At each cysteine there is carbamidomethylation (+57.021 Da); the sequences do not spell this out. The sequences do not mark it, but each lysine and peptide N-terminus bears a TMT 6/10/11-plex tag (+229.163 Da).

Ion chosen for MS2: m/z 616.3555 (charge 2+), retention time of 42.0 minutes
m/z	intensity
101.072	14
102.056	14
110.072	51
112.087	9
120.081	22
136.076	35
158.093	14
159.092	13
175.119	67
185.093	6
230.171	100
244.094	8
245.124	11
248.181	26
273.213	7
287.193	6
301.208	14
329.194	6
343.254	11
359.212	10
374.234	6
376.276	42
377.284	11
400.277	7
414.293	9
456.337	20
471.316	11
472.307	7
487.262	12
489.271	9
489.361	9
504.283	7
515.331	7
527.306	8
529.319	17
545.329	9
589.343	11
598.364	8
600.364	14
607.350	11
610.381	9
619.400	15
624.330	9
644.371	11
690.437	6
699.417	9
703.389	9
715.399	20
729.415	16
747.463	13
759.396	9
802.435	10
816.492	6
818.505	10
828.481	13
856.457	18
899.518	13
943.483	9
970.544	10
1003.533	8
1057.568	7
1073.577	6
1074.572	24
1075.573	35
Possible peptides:
- GLEWIAASR - 99%
PTMs: only the fixed ones
Molecular formula: C53[13C]4H91N14[15N]O15
Matched intensity: 33%
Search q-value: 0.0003
Order taken from the database: A7-S8
Fragment ions: 102.056 is immonium E, 112.087 is immonium R-NH3, 158.093 is y1-NH3, 159.092 is immonium W, 175.119 is y1, 230.171 is whole tag, 245.124 is y2-NH3, 287.193 is b1, 400.277 is b2, 529.319 is b3, 607.350 is p-H2O 2+, 703.389 is y6, 715.399 is b4, 828.481 is b5, 899.518 is b6

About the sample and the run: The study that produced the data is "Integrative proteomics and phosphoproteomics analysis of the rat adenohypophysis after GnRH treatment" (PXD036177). Derived from Rattus norvegicus. Sample conditions: material: adenohypophysis; multiplexed conditions: negative control and GnRH (gonadorelin) treated. Protein cleavage by trypsin. Setup: Q Exactive HF, HCD.